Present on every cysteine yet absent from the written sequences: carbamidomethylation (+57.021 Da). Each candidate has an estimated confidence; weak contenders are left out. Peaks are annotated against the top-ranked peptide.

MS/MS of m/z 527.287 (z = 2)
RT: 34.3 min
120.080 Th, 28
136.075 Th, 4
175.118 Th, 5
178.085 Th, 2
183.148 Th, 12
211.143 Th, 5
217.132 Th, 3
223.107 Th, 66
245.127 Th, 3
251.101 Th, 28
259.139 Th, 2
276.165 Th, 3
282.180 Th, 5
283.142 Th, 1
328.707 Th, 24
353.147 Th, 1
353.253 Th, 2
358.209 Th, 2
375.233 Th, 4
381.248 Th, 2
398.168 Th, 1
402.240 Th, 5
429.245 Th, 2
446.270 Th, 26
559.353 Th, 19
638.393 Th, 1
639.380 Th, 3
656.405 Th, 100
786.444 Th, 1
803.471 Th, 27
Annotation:
- 175.118: y1
- 276.165: y2
- 375.233: y3
- 446.270: y4
- 559.353: y5
- 656.405: y6
- 328.707: y6 2+
- 803.471: y7
- 402.240: y7 2+
- 251.101: b2
- 398.168: b3
- 259.139: y2-NH3
- 358.209: y3-NH3
- 429.245: y4-NH3
- 638.393: y6-H2O
- 639.380: y6-NH3
- 786.444: y7-NH3
- 223.107: a2
- 183.148: internal PI-CO
- 211.143: internal PI
- 217.132: internal FP-CO
- 245.127: internal FP
- 282.180: internal PIA
- 381.248: internal PIAV
- 120.080: imm(F)
- 136.075: imm(Y)
Proposed peptide: SYFPIAVTR
P(correct): 0.99
PTMs: none; Cleavages seen: 7 of 8

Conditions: The sample is from Flavobacterium johnsoniae UW101. The study characterises the O-glycoproteome of the gliding Bacteroidota bacterium Flavobacterium johnsoniae, identifying glycosylation sites and the major glycan structure. Cells were fractionated into membrane (cell envelope), soluble and culture fluid fractions. Each fraction was separated by SDS-PAGE into 12 bands and analysed. The proteins were cleaved with trypsin. MS/MS acquired on Orbitrap Fusion Lumos.